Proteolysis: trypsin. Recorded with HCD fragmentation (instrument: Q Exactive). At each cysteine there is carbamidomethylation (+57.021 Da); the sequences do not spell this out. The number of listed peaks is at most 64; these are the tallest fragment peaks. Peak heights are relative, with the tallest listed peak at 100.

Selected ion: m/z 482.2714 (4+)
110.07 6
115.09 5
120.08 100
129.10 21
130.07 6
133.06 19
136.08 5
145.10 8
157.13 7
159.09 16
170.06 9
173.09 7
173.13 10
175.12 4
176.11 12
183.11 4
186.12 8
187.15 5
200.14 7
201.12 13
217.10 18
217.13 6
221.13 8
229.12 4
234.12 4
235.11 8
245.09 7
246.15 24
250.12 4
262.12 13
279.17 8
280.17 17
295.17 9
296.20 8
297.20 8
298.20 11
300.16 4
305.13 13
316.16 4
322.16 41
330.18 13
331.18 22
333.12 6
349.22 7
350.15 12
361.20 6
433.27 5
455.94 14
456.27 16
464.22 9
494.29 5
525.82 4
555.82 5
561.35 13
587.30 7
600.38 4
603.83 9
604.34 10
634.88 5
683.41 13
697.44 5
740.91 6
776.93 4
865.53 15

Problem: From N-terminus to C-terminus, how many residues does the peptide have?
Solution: It has 18 residues.

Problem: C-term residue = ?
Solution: R (arginine).

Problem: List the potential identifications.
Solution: FNLADPFAGKPAPVTKPR
Assignment confidence: 99%

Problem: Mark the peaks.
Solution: F immonium = 120.08, y1 = 175.12, a2 = 234.12, b2-17 = 245.09, b2 = 262.12, int LAD = 300.16, int PFA = 316.16, y6(2+) = 349.22, y8(2+) = 433.27, y13(3+) = 455.94, y13(3+) M+1 = 456.27, y14(3+) = 494.29, y10(2+) = 525.82, y11(2+) = 561.35, y5 = 600.38, y12(2+) = 634.88, y13(2+) = 683.41, y6 = 697.44, y14(2+) = 740.91, y8 = 865.53

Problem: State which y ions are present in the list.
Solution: y1, y5, y6, y8, y10, y11, y12, y13 and y14.

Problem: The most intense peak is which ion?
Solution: That peak, m/z 120.08, is F immonium: the immonium ion of phenylalanine.